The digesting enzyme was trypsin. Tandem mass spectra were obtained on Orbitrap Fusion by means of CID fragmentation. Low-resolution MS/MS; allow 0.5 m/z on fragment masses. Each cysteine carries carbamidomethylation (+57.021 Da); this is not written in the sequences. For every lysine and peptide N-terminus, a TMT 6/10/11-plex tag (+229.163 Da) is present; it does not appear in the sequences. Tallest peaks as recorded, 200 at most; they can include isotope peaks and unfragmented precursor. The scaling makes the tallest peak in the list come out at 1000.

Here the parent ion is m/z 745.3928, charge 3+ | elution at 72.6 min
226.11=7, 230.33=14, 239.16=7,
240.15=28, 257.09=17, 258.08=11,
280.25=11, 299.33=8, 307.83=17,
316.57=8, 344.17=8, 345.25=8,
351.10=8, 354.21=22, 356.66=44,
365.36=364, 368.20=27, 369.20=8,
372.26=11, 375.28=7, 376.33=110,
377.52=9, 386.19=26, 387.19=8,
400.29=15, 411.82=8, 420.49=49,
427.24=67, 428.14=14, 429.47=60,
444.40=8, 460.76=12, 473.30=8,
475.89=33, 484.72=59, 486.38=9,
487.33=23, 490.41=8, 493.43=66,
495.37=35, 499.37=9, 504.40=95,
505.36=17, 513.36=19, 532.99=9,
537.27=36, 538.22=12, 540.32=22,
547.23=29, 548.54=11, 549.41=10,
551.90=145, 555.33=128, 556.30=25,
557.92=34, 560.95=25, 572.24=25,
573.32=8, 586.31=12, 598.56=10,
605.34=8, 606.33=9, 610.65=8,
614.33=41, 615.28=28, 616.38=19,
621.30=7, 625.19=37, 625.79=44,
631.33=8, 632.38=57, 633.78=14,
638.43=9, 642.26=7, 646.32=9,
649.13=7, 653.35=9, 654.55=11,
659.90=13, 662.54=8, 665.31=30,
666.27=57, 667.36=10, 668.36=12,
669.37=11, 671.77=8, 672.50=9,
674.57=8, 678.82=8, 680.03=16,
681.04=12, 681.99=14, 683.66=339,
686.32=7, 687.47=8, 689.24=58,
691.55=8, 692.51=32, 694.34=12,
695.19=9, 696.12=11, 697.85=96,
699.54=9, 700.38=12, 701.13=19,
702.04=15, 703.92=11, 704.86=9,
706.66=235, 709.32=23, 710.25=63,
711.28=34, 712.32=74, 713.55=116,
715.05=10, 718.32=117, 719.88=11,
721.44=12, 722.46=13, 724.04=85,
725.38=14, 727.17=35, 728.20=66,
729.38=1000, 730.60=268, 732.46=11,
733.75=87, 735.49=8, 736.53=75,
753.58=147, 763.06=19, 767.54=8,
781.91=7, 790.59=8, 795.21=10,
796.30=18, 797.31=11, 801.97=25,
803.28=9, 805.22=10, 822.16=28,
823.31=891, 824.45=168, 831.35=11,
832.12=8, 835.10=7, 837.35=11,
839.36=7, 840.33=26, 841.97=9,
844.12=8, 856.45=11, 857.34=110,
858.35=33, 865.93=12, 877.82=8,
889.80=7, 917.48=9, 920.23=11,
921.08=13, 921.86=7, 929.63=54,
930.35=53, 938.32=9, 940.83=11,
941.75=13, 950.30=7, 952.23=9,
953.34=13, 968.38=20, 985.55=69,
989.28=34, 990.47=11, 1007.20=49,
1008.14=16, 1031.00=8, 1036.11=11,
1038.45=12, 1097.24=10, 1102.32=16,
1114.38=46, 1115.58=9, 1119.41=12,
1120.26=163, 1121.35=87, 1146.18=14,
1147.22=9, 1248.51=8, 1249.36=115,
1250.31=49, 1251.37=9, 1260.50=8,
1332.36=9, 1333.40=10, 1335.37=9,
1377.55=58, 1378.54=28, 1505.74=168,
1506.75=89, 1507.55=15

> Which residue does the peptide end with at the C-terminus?
Lysine, K.

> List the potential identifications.
SDDYLPSIEQQPQQK, probability 99%

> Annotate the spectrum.
729.38 (y4) | 823.31 (b5) | 365.36 (y4++) | 706.66 (y10++) | 1505.74 (b11) | 824.45 (b5 isotope) | 1120.26 (b8) | 753.58 (b11++) | 551.90 (b8-H2O++) | 1249.36 (b9) | 376.33 (y1) | 857.34 (y5) | 697.85 (y10-NH3++ or y10-H2O++) | 504.40 (y2 or b7++) | 1506.75 (b11 isotope) | 1121.35 (b8 isotope) | 712.32 (y4-NH3) | 985.55 (y6) | 710.25 (b4) | 1377.55 (b10) | 689.24 (b10++) | 632.38 (y3) | 1250.31 (b9 isotope) | 625.19 (b9++) | 557.92 (y7++) | 858.35 (y5 isotope) | 547.23 (b3) | 1378.54 (b10 isotope) | 560.95 (b8++) | 801.97 (b12++) | 487.33 (y2-NH3) | 377.52 (y1 isotope)

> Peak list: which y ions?
y1, y3, y4, y5, y6, y7 and y10.

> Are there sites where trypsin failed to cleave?
Count: 0.

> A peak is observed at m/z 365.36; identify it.
The peak at m/z 365.36 comes from y4++, that is, the last 4 residues (PQQK), charge 2+.

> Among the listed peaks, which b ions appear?
b3, b4, b5, b8, b9, b10, b11 and b12.